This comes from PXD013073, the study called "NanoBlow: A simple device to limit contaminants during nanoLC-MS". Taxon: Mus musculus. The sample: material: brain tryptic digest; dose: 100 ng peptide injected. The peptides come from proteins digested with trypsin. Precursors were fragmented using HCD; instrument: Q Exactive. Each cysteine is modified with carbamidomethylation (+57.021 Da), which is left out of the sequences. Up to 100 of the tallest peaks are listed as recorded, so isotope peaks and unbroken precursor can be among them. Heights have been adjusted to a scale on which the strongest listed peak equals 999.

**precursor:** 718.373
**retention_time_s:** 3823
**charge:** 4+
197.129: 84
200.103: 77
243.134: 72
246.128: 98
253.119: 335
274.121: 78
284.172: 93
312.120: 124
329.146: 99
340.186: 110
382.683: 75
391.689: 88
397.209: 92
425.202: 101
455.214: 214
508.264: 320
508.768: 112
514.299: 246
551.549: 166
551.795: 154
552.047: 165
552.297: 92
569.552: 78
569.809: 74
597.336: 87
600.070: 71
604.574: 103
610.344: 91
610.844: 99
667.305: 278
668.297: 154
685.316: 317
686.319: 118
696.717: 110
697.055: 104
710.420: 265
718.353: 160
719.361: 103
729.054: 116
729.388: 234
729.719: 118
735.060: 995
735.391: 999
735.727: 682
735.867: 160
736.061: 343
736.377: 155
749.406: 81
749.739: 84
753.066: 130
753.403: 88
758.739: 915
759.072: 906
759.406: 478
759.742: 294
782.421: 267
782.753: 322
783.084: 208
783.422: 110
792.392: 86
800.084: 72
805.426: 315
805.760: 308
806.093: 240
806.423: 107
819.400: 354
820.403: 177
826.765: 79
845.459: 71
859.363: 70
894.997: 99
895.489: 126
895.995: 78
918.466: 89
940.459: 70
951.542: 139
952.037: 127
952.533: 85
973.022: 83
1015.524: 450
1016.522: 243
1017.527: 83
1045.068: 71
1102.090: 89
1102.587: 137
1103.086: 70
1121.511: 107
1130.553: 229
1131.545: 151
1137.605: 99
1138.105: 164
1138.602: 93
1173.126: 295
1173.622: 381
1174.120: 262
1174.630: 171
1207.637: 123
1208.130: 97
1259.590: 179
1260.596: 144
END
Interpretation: NSKPIHTTILNPHVHVIGEDAACIAY
P(correct): 99%
Next best: none
Modified residues: only the fixed ones
Cleavages seen: 9 of 25
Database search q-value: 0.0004
Neutral mass: 2869.463 Da
Specificity: one end was not made by the enzyme
Annotated peaks: y2 = 253.119, b11²⁺ = 610.344, b11²⁺+i = 610.844, b19³⁺ = 696.717, b19³⁺+i = 697.055, b20³⁺ = 735.060, b20³⁺+i = 735.391, b20³⁺+2i = 735.727, b20³⁺+3i = 736.061, b21³⁺ = 758.739, b21³⁺+i = 759.072, b21³⁺+2i = 759.406, b21³⁺+3i = 759.742, b22³⁺ = 782.421, b22³⁺+i = 782.753, b22³⁺+2i = 783.084, b22³⁺+3i = 783.422, b15²⁺ = 845.459, b16²⁺ = 894.997, b17²⁺ = 951.542, b17²⁺+i = 952.037, b17²⁺+2i = 952.533, b20²⁺ = 1102.090, b20²⁺+i = 1102.587, b20²⁺+2i = 1103.086, b21²⁺ = 1137.605, b21²⁺+i = 1138.105, b21²⁺+2i = 1138.602, b22²⁺ = 1173.126, b22²⁺+i = 1173.622, b22²⁺+2i = 1174.120, b22²⁺+3i = 1174.630